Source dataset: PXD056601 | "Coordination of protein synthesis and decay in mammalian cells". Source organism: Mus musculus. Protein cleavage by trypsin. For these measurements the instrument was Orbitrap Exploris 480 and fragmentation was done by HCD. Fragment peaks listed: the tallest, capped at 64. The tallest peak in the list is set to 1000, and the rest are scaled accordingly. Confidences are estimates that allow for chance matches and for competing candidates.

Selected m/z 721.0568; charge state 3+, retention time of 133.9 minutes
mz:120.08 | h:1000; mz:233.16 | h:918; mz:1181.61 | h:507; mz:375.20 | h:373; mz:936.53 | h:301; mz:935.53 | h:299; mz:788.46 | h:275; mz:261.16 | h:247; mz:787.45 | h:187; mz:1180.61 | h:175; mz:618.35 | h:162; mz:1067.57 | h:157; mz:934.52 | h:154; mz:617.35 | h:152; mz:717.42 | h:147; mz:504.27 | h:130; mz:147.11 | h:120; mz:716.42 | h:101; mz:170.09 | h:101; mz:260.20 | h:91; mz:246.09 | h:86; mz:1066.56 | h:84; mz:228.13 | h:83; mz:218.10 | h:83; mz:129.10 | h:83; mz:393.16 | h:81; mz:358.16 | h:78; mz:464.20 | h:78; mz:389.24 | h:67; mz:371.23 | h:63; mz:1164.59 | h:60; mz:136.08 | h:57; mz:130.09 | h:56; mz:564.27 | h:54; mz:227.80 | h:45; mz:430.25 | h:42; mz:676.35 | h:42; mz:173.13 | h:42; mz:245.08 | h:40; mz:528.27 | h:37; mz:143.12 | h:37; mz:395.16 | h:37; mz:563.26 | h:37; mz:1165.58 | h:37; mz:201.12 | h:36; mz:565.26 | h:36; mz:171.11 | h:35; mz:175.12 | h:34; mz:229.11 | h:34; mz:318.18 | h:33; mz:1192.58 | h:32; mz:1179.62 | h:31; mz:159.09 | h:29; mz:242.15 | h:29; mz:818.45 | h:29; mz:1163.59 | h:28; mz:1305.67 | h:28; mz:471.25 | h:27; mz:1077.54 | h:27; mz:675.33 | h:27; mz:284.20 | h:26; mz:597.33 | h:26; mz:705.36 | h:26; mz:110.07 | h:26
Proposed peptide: FSSALQPGTLLDLLQIEGMK, low
Neutral mass: 2160.149 Da
Assignments:
- y1+ +K, 147.11
- y6+, 705.36
- y7+ +L, 818.45
- y1-H2O+, 129.10
- y1-NH3+, 130.09
- F immonium, 120.08